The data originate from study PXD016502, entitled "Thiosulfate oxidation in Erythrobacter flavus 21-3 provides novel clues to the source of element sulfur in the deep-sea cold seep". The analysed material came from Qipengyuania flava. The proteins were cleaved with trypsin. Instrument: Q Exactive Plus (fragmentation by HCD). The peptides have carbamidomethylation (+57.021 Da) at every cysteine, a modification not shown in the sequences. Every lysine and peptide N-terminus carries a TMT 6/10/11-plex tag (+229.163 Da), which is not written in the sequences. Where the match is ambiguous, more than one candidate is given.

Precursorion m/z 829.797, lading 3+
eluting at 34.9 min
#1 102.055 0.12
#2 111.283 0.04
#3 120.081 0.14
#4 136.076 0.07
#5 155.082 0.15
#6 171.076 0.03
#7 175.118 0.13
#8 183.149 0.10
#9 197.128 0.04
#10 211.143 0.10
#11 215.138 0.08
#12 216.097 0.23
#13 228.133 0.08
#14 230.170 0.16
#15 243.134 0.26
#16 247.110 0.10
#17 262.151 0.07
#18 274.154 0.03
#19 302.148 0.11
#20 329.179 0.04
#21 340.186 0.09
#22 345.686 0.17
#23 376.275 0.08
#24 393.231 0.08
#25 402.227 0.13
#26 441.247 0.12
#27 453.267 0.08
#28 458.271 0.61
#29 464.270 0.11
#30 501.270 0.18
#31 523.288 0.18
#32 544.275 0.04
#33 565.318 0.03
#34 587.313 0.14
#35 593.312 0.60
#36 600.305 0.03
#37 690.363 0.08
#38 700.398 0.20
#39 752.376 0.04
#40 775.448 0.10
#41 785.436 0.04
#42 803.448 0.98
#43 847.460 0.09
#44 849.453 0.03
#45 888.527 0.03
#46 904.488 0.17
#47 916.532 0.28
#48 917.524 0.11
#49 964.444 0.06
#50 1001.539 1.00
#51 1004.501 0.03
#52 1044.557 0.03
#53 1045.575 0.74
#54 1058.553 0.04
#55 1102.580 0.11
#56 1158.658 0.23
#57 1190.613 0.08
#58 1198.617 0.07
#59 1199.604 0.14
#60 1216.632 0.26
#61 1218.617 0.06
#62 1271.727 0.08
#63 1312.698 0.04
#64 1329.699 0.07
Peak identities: y1 (175.118), y2 (262.151), y4 (458.271), y5 (587.313), y6 (700.398), y7 (847.460), y8 (904.488), y9 (1001.539), y9²⁺ (501.270), y10 (1102.580), y11 (1216.632), b1 (393.231), b2 (464.270), b3 (593.312), b4 (690.363), b5 (803.448), b6 (916.532), b7 (1045.575), b8 (1158.658), y4-NH3 (441.247), y11-H2O (1198.617), y11-NH3 (1199.604), y11-NH3²⁺ (600.305), y12-NH3 (1312.698), b5-H2O (785.436), a3 (565.318), a5 (775.448), internal PG (155.082), internal PL-CO (183.149), internal PV (197.128), internal PL (211.143), internal LE-CO (215.138), internal NT (216.097), internal LN (228.133), internal LE (243.134), internal PGF (302.148), internal LNT (329.179), internal EPL (340.186), internal EPLL (453.267), internal PGFLE (544.275), imm. E (102.055), imm. F (120.081), imm. Y (136.076), cleaved tag (230.170)
Hits:
1. YAEPLLELLNTPGFLEPVSR	0.99
Monoisotopic mass: 2486.3624 Da | Explained intensity: 86% | Bond coverage: 18 of 19 | Source protein: Methionine--tRNA ligase (metG, A0A3T1CIV1) | Location: 170-189 | Species: Qipengyuania flava